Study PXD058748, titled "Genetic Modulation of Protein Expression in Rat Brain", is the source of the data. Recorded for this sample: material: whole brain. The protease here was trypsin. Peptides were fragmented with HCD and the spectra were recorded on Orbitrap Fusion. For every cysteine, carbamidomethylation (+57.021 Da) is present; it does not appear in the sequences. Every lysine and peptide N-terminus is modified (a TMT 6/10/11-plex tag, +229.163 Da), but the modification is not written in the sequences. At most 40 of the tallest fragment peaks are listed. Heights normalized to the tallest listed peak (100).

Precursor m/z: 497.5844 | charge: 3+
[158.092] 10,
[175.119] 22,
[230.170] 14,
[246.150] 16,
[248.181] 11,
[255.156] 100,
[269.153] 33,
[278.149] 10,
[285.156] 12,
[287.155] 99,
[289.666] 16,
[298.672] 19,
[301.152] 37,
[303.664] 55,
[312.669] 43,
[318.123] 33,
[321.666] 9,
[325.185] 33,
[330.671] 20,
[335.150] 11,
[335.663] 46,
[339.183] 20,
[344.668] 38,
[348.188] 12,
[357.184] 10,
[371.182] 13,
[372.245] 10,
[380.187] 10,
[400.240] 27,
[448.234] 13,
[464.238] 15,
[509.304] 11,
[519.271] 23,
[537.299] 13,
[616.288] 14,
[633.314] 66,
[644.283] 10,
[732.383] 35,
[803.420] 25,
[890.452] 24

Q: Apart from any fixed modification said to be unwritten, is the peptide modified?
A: Yes (oxidation on M1).

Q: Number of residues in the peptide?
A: It has 11 residues.

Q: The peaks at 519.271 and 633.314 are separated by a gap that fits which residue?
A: The separation is 114.043, consistent with asparagine (N) at residue mass 114.043.

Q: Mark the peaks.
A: y1-NH3 = 158.092; y1 = 175.119; tag ion = 230.170; int(AVN) = 285.156; b3 2+ = 301.152; y2-NH3 = 318.123; y2 = 335.150; b4-H2O 2+ = 335.663; b4 2+ = 344.668; b5-H2O 2+ = 371.182; b5 2+ = 380.187; b2-CH4SO = 400.240; y3 = 448.234; b2 = 464.238; y4 = 519.271; b3-CH4SO = 537.299; y5-NH3 = 616.288; y5 = 633.314; y6 = 732.383; y7 = 803.420; y8 = 890.452

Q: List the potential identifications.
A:
1) M[Oxidation]SHSAVNALCR, very high, 99%

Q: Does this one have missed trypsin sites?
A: No missed sites.

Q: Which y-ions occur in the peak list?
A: y1, y2, y3, y4, y5, y6, y7 and y8.

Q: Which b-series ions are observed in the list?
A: b2, b3, b4 and b5.